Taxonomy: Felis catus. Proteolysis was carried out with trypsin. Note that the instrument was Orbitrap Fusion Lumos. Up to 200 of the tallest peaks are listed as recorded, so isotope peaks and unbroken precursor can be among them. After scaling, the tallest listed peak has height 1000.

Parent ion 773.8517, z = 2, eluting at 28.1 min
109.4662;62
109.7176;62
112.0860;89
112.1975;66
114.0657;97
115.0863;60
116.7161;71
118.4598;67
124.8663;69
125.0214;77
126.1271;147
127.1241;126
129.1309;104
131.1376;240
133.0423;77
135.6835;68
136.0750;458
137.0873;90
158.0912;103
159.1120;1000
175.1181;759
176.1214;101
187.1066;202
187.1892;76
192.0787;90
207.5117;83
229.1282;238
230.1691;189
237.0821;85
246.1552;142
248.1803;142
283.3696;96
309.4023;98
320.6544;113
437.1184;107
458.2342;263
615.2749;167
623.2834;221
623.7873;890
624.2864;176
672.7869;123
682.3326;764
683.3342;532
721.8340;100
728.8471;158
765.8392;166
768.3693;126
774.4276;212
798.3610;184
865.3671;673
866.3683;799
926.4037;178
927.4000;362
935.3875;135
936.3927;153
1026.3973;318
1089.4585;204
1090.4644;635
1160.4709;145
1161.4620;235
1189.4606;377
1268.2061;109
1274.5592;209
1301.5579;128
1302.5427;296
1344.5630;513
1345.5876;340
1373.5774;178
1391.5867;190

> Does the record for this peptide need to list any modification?
Yes - carbamidomethylation on C8.

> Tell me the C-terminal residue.
Arginine, written R.

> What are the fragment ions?
175.1181 y1 +R, 246.1552 y2 +A, 682.3326 y5 +C[Carbamidomethyl]YL, 926.4037 y7 +ED, 1089.4585 y8 +Y, 623.2834 y9 2+ +R, 187.1066 b2 +SV, 458.2342 b4 +DR, 865.3671 b7 +YED, 1301.5579 b10 +C[Carbamidomethyl]YL, 158.0912 y1-NH3, 229.1282 y2-NH3, 159.1120 a2, 112.0860 immonium R-NH3, 133.0423 immonium C(cam), 136.0750 immonium Y, 126.1271 reporter, 127.1241 reporter, 129.1309 reporter, 131.1376 reporter, 176.1214 y1 iso1, 683.3342 y5 iso1

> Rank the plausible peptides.
#1 SVDRYEDC[Carbamidomethyl]YLAR, 99%